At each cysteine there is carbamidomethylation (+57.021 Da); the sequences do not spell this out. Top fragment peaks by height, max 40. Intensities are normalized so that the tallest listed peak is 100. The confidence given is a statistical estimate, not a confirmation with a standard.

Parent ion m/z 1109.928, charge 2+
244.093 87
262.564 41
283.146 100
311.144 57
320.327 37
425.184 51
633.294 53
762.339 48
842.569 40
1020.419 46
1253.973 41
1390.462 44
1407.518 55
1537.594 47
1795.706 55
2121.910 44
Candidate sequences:
#1 FYNEEEEEEEEENENEK | strong
PTMs: none; Chemical formula: C91H127N21O44; Calculated mass: 2217.8346 Da; Explained intensity: 59%; Bonds covered: 6 of 16; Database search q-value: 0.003; Residues the ladder does not order: F1-Y2, N13-K17
Assignments:
244.09,int NE
283.15,a2
311.14,b2
425.18,b3
633.29,y5
762.34,y6
1020.42,y8
1407.52,y11

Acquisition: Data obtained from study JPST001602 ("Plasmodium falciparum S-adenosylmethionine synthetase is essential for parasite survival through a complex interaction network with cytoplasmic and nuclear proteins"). Sample details: organism: Plasmodium falciparum; strain: NF54; extract: streptavidin pull-down of biotinylated proteins; method: nanoLC-MS/MS Orbitrap Exploris 480 DDA positive mode. For digestion, trypsin was used. MS2 fragmentation method: HCD.